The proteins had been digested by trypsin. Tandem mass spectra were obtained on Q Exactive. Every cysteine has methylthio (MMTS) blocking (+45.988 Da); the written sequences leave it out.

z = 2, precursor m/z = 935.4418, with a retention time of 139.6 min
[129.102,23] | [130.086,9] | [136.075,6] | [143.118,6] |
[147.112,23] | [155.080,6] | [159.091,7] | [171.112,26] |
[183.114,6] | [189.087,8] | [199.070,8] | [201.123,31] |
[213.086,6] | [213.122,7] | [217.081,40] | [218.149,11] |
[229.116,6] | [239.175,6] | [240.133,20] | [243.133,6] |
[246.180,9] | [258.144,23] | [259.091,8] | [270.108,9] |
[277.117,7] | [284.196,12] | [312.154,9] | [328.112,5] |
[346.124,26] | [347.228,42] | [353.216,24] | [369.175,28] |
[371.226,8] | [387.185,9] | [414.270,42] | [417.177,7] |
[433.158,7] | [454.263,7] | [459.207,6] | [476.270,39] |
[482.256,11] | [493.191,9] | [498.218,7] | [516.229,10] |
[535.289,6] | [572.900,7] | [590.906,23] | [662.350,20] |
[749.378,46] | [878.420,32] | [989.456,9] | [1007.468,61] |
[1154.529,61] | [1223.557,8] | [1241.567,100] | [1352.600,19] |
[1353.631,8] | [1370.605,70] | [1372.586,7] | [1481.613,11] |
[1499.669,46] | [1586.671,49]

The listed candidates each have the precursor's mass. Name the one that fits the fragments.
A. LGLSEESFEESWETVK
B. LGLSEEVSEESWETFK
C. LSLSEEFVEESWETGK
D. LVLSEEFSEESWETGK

Answer: A

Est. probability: 99%
Annotation: 1241.567 is y10; 1370.605 is y11; 1007.468 is y8; 1154.529 is y9; 1586.671 is y13; 749.378 is y6; 1499.669 is y12; 347.228 is y3; 217.081 is SE internal; 476.270 is y4; 878.420 is y7; 201.123 is LS internal; 346.124 is SEE internal; 171.112 is b2; 353.216 is b4-H2O; 258.144 is GLS internal; 147.112 is y1; 129.102 is y1-H2O; 240.133 is GLS-H2O internal; 662.350 is y5; 1352.600 is y11-H2O; 284.196 is b3; 482.256 is b5-H2O; 387.185 is GLSE internal; 246.180 is y2; 989.456 is y8-H2O; 493.191 is EESF internal; 130.086 is y1-NH3; 1223.557 is y10-H2O; 259.091 is EE internal; 189.087 is SE-CO internal; 371.226 is b4; 199.070 is SE-H2O internal; 277.117 is FE internal; 433.158 is SEES internal; 159.091 is Imm-W; 417.177 is WET internal; 143.118 is a2; 459.207 is LSEE internal; 183.114 is LS-H2O internal; 328.112 is SEE-H2O internal